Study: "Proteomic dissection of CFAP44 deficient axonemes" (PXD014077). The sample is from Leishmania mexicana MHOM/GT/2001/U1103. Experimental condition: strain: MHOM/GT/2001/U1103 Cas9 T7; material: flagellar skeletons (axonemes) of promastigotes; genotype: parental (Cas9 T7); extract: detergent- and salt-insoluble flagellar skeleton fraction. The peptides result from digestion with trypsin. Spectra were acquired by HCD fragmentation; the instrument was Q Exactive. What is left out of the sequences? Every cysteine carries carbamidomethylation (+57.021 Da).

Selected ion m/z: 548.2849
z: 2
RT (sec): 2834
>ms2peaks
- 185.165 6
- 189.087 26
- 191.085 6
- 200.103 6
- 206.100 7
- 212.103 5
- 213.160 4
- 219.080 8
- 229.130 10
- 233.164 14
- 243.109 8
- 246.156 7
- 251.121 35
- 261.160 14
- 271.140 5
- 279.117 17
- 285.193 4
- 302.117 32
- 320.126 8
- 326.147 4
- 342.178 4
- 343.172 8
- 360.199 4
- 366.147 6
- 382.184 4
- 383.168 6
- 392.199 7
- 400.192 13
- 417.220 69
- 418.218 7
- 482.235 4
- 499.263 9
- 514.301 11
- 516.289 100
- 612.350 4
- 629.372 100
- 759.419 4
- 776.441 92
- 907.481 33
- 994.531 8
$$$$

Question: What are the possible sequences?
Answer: TSMFLVGNAR (prob. 99%)

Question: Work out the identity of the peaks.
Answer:
| m/z | ion |
|---|---|
| 246.16 | y2 |
| 360.20 | y3 |
| 417.22 | y4 |
| 516.29 | y5 |
| 629.37 | y6 |
| 776.44 | y7 |
| 907.48 | y8 |
| 189.09 | b2 |
| 320.13 | b3 |
| 229.13 | y2-NH3 |
| 343.17 | y3-NH3 |
| 400.19 | y4-NH3 |
| 499.26 | y5-NH3 |
| 612.35 | y6-NH3 |
| 759.42 | y7-NH3 |
| 302.12 | b3-H2O |
| 185.17 | internal LV-CO |
| 191.09 | internal SM-CO |
| 213.16 | internal LV |
| 219.08 | internal SM |
| 233.16 | internal FL-CO |
| 243.11 | internal GNA |
| 251.12 | internal MF-CO |
| 261.16 | internal FL |
| 271.14 | internal VGN |
| 279.12 | internal MF |
| 342.18 | internal VGNA |
| 366.15 | internal SMF |
| 392.20 | internal MFL |